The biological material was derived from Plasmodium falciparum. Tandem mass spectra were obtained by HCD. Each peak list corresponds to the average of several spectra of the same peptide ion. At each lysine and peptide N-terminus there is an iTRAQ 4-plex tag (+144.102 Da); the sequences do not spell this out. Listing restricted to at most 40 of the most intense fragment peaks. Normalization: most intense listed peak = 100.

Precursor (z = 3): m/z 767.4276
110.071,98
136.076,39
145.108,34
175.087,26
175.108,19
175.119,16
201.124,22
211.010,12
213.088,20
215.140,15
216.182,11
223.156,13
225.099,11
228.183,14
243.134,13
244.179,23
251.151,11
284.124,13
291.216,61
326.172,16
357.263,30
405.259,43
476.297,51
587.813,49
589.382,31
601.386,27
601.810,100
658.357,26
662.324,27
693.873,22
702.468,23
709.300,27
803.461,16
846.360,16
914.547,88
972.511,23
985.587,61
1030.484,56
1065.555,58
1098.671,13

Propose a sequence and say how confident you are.
VLPFW[Oxidation]FDHIAPDILANK
Chance of being right: 0.99
Other possibilities: none close

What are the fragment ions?
601.810 = b(8)++; 110.071 = imm H; 914.547 = y(7); 985.587 = y(8); 291.216 = y(1); 1065.555 = b(7); 476.297 = y(3); 405.259 = y(2); 145.108 = cleaved tag; 589.382 = y(4); 357.263 = b(2); 601.386 = b(4); 709.300 = internal-PFW[Oxidation]FD; 658.357 = b(9)++; 972.511 = y(15)++; 702.468 = y(5); 244.179 = b(1); 693.873 = b(10)++; 213.088 = internal-PD; 803.461 = b(5); 326.172 = internal-PDI; 846.360 = internal-PFW[Oxidation]FDH; 1098.671 = y(9); 284.124 = internal-APD; 223.156 = internal-HI-CO; 251.151 = internal-HI; 216.182 = a(1)

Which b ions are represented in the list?
b1, b2, b4, b5, b7, b8, b9 and b10.

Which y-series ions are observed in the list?
y1, y2, y3, y4, y5, y7, y8, y9 and y15.

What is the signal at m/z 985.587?
For m/z 985.587, the assignment is y(8): the last 8 residues (APDILANK), charge 1+.